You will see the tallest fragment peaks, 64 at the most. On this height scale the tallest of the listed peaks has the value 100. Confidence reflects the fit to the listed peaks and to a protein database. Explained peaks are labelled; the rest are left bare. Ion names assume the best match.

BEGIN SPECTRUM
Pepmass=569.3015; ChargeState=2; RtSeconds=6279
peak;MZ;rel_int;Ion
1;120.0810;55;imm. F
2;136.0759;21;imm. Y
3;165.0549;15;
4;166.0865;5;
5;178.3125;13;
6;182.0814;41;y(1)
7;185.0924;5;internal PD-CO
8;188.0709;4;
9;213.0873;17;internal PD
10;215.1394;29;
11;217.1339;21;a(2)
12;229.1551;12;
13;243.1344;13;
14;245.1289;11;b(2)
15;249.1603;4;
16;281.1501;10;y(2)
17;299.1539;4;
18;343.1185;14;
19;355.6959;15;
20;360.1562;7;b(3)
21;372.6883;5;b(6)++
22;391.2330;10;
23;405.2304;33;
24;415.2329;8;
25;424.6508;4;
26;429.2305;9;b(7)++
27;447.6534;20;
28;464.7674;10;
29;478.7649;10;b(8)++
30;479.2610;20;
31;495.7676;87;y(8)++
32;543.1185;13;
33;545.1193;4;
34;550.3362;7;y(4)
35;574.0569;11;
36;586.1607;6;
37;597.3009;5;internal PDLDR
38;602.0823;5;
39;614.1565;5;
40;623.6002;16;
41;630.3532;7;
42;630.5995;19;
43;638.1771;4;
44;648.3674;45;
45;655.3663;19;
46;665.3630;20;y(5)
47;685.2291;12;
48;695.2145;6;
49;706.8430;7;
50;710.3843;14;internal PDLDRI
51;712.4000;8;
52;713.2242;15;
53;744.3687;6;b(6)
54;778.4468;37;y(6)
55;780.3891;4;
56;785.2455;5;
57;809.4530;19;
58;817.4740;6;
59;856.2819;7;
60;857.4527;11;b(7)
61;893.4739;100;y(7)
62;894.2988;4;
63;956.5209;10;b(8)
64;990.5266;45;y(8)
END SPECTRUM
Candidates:
* FPDLDRIVY (prob. 0.99)
PTMs: none
Theoretical neutral mass: 1136.5866 Da
Matched intensity: 54%
Cleavages seen: 8 of 8
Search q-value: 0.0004
From protein: Carboxypeptidase E (CPE, P16870)
Position in protein: 191-199
Organism: Homo sapiens
Cleavage: one end was not made by the enzyme
Order taken from the database: none

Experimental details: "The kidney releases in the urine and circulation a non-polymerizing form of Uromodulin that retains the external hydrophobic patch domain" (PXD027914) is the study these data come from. Species: Homo sapiens. The sample: method: Orbitrap Fusion Lumos, chymotrypsin digest, EThcD. The proteins were cleaved with chymotrypsin. Tandem mass spectra were obtained by HCD.